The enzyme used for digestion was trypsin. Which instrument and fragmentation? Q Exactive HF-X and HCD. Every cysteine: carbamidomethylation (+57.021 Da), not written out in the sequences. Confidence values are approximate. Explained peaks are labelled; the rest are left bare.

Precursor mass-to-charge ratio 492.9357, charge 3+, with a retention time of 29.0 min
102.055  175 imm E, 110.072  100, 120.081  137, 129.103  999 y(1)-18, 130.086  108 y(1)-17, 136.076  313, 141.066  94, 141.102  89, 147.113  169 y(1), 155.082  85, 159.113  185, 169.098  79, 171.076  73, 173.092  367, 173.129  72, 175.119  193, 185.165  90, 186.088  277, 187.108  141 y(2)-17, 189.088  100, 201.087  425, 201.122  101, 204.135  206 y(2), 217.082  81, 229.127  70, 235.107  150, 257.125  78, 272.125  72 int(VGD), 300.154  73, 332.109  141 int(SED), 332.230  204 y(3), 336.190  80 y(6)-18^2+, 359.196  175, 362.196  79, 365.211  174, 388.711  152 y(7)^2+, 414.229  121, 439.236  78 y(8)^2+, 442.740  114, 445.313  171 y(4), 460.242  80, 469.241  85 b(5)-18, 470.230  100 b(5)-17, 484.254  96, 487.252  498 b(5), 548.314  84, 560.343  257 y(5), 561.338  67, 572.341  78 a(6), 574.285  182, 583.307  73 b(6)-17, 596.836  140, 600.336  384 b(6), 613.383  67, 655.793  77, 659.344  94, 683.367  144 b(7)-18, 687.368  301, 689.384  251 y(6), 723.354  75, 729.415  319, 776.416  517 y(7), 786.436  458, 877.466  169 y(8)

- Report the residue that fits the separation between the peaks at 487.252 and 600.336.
  A residue mass of 113.084, that of leucine or isoleucine (L/I), matches the observed gap of 113.084.

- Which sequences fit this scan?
  KSVGDLTSEDLKGK (confidence 99%)
Likely co-fragmented peptide: AEVLNTPDK [z=2] - 201.087 (b(2)), 300.154 (b(3)), 359.196 (y(3)), 460.242 (y(4)), 574.285 (y(5)), 687.368 (y(6)), 786.436 (y(7))